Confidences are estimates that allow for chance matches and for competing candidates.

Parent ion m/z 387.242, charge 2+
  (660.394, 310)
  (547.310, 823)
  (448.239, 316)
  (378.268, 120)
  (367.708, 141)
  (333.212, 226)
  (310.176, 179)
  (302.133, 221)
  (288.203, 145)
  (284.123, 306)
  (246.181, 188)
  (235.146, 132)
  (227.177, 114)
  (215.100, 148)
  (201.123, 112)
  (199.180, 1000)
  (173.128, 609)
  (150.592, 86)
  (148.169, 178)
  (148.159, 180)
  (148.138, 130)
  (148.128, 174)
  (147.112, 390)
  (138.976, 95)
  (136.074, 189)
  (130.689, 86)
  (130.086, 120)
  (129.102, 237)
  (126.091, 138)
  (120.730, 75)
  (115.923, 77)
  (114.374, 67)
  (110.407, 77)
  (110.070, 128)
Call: LIVDSVK 99%
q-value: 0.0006; Source protein: Double-strand-break repair protein rad21 homolog (RAD21, O60216); Residues: 324-330; Observed mass: 772.469 Da; Order taken from the database: none
Ions assigned:
y1	147.112
y2	246.181
y3	333.212
y4	448.239
y5	547.310
y6	660.394
b2	227.177
y1-H2O	129.102
y1-NH3	130.086
a2	199.180
int VDS-H2O	284.123
int VDS	302.133

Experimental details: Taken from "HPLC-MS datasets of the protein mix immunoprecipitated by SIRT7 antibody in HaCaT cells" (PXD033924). The sample originates from Homo sapiens. Sample details: strain: HaCaT; material: keratinocyte cell lysate; medium: DMEM with 10% fetal bovine serum. Proteolysis was carried out with trypsin. Instrument and fragmentation method: Orbitrap Fusion, HCD.